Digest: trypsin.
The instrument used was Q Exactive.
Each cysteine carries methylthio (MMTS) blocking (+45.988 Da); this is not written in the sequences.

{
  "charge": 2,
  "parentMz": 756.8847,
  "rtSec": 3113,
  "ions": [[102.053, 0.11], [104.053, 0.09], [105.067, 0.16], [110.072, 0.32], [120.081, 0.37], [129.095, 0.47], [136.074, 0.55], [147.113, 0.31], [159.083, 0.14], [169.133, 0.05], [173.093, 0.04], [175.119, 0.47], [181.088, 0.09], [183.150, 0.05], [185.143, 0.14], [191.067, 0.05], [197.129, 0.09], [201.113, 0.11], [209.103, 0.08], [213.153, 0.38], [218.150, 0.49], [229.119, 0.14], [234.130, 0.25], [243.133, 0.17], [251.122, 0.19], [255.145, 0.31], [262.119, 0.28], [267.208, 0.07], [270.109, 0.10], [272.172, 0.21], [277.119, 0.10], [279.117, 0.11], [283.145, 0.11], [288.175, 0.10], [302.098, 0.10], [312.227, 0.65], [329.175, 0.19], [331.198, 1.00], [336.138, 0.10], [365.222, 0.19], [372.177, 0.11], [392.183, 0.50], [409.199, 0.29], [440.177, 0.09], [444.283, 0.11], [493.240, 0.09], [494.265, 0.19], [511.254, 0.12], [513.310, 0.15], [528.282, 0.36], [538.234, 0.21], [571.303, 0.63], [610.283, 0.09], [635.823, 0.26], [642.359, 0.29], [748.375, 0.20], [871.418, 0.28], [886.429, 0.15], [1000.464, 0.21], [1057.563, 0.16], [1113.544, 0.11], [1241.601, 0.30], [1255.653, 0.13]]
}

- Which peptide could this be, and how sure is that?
  1. LEEVREDELQPR, 99%

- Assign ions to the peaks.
  y1: 175.119
y2: 272.172
y4: 513.310
y5: 642.359
y7: 886.429
y9++: 571.303
y10++: 635.823
b2: 243.133
b3: 372.177
b7: 871.418
b8: 1000.464
b9: 1113.544
b10: 1241.601
y2-NH3: 255.145
prec-NH3++: 748.375

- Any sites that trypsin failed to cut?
  Yes: after R5 (1 in all).